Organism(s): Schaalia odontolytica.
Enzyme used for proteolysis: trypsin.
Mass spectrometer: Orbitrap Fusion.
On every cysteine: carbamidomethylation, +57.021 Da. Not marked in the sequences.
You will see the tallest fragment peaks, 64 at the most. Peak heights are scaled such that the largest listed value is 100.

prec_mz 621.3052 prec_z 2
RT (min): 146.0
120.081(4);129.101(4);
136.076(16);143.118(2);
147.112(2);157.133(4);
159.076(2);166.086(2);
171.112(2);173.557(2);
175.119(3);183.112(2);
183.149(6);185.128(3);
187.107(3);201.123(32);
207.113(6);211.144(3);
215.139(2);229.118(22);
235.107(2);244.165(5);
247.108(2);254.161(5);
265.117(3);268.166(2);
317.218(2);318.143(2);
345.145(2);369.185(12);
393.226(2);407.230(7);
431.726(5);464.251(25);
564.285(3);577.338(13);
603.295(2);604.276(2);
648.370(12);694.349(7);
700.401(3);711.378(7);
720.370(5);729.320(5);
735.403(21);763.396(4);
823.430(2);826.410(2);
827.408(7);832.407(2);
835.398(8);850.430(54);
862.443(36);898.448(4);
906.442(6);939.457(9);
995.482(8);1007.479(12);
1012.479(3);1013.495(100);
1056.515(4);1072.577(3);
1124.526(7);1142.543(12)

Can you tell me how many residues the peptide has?
The peptide is 11 residues long.

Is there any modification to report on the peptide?
Yes, it has deamidation on N4.

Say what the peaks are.
y1-18 (129.101), Y immonium (136.076), LG-28 internal (143.118), y1 (147.112), AL-28 internal (157.133), SA internal (159.076), LG internal (171.112), AL internal (185.128), a2 (201.123), b2 (229.118), LGP internal (268.166), GPY internal (318.143), y3 (407.230), y4 (464.251), y5 (577.338), y6 (648.370), y7 (735.403), y8 (850.430), y9-18 (995.482), y9 (1013.495), y10-18 (1124.526), y10 (1142.543)

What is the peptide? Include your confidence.
VEYN(+0.98)SALGPYK
Reliability: very strong

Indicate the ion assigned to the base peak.
At m/z 1013.495: y9, corresponding to the last 9 residues (YNSALGPYK), charge 1+.

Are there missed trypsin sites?
There are none.

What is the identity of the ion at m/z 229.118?
The ion b2 gives the peak at m/z 229.118; it corresponds to the first 2 residues (VE), charge 1+.

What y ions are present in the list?
y1, y3, y4, y5, y6, y7, y8, y9 and y10.